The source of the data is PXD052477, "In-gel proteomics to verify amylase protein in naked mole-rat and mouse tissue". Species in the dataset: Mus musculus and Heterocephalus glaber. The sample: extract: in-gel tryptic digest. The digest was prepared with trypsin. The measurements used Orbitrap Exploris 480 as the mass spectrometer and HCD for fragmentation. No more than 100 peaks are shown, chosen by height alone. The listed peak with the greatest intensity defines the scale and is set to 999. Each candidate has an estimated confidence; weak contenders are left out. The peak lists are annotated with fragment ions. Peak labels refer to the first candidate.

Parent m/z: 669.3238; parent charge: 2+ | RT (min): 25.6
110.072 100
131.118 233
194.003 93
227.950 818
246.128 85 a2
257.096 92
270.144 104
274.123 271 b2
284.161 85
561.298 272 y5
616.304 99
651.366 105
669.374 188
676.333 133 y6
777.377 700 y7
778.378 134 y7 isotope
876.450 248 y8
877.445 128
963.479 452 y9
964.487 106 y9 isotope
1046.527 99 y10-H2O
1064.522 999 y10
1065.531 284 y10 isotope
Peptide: LC(+57.02)TSVTDSEVAR
Estimated confidence: 99%
Modified residues: carbamidomethylation on C2 | Chemical formula: C53H92N16O22S | Share of listed intensity explained: 65% | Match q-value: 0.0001